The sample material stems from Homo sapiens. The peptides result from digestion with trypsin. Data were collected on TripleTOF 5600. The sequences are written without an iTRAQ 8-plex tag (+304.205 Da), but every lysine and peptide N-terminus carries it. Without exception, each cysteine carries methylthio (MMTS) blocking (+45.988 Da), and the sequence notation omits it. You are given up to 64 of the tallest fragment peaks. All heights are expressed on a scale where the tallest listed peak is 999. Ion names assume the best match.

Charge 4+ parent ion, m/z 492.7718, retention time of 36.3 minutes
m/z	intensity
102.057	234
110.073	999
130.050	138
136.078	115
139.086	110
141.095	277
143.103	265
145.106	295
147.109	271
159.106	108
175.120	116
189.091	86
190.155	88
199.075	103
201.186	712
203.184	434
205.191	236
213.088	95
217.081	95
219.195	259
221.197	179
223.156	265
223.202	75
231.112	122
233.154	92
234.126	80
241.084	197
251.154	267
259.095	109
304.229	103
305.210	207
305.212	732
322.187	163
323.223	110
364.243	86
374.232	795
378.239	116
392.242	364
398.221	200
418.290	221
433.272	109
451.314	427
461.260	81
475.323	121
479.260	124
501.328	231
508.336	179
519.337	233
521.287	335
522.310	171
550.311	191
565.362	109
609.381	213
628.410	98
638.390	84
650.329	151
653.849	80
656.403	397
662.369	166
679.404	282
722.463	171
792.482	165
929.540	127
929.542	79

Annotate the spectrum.
y1: 451.314
y2: 565.362
y3: 679.404
y4: 792.482
y5: 929.542
b1: 392.242
b2: 521.287
b3: 650.329
y3-NH3: 662.369
a1: 364.243
imm(H): 110.073
tag ion: 305.212

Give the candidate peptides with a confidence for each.
SEEEFIHINNK
Estimated probability: 99%
Alternatives: none